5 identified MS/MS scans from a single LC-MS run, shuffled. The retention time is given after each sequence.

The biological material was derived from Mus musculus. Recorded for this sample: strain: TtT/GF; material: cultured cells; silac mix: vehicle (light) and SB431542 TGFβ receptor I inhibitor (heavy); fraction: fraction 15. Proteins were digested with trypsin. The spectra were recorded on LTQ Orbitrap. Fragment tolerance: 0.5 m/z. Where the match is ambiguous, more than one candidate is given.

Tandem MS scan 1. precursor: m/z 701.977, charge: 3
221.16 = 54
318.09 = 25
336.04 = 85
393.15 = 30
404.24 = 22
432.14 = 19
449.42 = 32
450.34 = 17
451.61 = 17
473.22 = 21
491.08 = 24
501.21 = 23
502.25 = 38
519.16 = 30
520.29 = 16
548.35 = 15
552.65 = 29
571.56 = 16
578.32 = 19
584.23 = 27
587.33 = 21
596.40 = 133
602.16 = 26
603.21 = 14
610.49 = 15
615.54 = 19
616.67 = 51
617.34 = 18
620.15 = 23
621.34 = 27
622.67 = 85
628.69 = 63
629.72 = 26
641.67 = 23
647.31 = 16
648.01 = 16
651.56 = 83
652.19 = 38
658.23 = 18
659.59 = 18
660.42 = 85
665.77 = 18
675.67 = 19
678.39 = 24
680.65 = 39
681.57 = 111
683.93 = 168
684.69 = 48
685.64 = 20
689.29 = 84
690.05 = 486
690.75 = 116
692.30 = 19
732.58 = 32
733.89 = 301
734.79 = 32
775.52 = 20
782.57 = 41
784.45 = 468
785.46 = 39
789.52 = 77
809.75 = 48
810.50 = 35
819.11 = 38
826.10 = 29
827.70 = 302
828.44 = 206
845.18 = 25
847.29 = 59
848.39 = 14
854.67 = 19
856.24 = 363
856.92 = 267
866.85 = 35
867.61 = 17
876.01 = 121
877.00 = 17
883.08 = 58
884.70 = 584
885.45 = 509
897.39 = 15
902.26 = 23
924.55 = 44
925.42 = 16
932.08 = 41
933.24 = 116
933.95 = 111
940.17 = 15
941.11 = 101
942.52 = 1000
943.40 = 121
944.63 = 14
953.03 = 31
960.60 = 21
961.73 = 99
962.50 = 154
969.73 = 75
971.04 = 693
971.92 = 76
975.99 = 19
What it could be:
1. YGDGGSTFQSTTGHC(+57.02)VHMR(+6.02) (99%)
Peak identities: 221.16 b2 | 318.09 b3-H2O | 336.04 b3 | 393.15 b4 | 519.16 b6-H2O | 596.40 y10++ | 651.56 y11-H2O++ | 660.42 y11++ | 733.89 y12++ | 784.45 y13++ | 827.70 y14++ | 856.24 y15++ | 876.01 y16-H2O++ | 884.70 y16++ | 942.52 y17++ | 962.50 b18++ | 971.04 y18++
RT: 35.9 min

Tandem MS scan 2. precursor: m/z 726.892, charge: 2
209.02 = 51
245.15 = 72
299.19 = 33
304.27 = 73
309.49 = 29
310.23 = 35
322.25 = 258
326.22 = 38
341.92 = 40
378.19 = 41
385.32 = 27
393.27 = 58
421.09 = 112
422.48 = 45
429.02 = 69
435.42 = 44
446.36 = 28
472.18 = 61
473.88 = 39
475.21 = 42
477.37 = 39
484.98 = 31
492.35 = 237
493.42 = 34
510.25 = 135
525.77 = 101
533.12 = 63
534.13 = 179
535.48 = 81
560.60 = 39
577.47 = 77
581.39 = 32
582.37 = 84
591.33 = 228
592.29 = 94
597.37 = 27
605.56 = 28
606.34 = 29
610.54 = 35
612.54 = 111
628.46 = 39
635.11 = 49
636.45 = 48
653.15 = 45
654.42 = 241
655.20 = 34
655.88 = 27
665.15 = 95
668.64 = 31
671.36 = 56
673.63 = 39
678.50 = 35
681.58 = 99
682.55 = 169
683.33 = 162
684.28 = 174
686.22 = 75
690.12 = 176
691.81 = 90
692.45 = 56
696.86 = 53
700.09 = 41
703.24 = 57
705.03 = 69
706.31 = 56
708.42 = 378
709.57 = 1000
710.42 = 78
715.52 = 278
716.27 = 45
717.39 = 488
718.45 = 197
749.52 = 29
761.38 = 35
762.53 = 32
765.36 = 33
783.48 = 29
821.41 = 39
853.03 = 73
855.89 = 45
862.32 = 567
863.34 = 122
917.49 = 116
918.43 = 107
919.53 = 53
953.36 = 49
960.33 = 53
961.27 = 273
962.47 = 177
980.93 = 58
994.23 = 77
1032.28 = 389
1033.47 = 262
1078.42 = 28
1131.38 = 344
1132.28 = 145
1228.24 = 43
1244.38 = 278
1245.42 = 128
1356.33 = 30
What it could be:
1. AHLVAVFNEYQR(+6.02) (99%)
Peak identities: 209.02 b2 | 322.25 b3 | 393.27 a4 | 421.09 b4 | 472.18 y3 | 492.35 b5 | 493.42 b5 isotope | 591.33 b6 | 592.29 b6 isotope | 691.81 y11++ | 717.39 parent-H2O++ | 862.32 y6 | 863.34 y6 isotope | 961.27 y7 | 962.47 y7 isotope | 1032.28 y8 | 1033.47 y8 isotope | 1131.38 y9 | 1132.28 y9 isotope
RT: 51.9 min

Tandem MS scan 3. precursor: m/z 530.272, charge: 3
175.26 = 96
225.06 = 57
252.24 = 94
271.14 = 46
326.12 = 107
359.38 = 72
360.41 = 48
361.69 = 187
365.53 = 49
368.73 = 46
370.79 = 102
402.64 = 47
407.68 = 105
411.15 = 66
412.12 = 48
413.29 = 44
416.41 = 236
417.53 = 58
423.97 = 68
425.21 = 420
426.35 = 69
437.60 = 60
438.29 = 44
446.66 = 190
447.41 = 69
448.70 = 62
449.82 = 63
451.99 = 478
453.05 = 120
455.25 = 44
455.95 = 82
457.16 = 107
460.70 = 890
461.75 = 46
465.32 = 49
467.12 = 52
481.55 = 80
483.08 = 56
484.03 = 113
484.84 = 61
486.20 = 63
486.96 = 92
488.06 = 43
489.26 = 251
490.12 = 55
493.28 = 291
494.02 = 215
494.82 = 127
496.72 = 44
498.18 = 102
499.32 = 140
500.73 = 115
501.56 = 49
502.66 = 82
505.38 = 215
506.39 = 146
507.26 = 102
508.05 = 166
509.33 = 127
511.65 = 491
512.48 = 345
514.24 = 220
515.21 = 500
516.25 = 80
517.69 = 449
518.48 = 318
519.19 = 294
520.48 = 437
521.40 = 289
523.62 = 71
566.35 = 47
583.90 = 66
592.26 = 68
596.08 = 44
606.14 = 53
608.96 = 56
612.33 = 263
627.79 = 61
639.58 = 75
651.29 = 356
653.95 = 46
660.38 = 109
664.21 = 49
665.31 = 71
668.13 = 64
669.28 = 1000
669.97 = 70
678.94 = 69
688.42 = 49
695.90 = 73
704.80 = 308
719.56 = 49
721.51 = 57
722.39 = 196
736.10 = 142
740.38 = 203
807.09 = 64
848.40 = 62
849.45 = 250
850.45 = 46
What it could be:
1. AHNQDLGLAGSC(+57.02)LAR(+6.02) (99%)
Peak identities: 252.24 y2 | 370.79 y7++ | 416.41 b8-H2O++ | 425.21 b8++ | 455.95 y9++ | 460.70 b9++ | 489.26 b10++ | 566.35 b5 | 612.33 y5 | 660.38 b13-H2O++ | 669.28 y6 or b13++ | 704.80 b14++ | 740.38 y7 | 849.45 b8 | 850.45 b8 isotope
RT: 44.6 min

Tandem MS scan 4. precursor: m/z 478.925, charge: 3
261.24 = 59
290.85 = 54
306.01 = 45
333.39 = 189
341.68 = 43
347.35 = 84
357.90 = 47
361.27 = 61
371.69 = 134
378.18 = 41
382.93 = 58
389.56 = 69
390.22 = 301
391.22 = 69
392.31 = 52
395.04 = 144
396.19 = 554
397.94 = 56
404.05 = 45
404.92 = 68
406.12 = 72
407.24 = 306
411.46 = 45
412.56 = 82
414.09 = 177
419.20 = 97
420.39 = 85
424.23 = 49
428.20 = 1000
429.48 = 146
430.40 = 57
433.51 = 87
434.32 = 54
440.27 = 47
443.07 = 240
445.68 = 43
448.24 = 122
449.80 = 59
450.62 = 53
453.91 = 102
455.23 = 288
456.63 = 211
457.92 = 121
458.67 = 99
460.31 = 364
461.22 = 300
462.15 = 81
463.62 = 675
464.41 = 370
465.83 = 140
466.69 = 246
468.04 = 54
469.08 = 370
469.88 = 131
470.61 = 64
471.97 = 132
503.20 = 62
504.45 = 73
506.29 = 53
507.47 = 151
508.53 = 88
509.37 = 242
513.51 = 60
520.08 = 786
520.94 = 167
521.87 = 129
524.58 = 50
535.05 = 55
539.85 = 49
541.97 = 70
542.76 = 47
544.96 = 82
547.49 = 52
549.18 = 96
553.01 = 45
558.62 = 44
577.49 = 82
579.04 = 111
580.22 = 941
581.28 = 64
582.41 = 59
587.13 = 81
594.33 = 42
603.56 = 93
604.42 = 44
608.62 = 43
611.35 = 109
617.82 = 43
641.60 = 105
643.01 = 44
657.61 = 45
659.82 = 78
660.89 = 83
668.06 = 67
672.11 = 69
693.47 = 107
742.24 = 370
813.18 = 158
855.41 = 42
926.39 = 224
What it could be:
1. IHEAC(+57.02)MLALGSVK(+6.02) (99%)
Peak identities: 347.35 y7++ | 371.69 b6++ | 378.18 y4-H2O | 396.19 y4 | 419.20 b7-H2O++ | 428.20 b7++ | 463.62 b8++ | 509.37 y5 | 520.08 b9++ | 549.18 b10++ | 580.22 y6 | 581.28 y6 isotope | 611.35 b5 | 693.47 y7 | 742.24 b6 | 855.41 b7 | 926.39 b8
RT: 52.1 min

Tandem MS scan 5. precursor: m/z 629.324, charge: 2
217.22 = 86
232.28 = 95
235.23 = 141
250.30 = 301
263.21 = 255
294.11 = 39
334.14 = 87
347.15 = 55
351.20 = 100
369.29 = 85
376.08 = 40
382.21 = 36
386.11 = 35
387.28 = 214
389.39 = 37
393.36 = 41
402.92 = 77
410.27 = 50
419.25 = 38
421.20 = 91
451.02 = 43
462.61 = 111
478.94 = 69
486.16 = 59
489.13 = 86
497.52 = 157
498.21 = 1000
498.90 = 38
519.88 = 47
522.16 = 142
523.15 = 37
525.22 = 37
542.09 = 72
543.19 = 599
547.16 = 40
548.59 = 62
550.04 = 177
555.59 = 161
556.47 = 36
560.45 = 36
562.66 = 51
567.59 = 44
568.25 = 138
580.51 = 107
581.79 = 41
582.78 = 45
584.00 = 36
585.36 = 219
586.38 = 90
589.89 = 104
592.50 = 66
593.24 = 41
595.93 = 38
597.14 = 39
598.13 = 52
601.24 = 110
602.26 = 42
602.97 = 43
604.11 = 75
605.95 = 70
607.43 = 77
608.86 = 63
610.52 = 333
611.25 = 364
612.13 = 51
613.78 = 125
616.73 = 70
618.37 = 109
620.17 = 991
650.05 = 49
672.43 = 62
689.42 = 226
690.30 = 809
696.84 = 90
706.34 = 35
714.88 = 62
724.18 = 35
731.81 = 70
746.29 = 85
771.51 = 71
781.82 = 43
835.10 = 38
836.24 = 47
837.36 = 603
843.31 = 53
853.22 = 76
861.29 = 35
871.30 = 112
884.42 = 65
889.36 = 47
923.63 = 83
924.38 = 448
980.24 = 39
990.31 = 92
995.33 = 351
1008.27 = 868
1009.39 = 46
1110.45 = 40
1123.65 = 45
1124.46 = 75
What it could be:
1. FDASFFGVHPK(+6.02) (99%)
Peak identities: 250.30 y2 | 334.14 b3 | 387.28 y3 | 421.20 b4 | 462.61 y8++ | 486.16 y4 | 498.21 y9++ | 543.19 y5 | 550.04 b5-H2O | 568.25 b5 | 620.17 parent-H2O++ | 690.30 y6 | 837.36 y7 | 853.22 b8-H2O | 871.30 b8 | 924.38 y8 | 990.31 b9-H2O | 995.33 y9 | 1008.27 b9 | 1009.39 b9 isotope | 1110.45 y10
RT: 65.3 min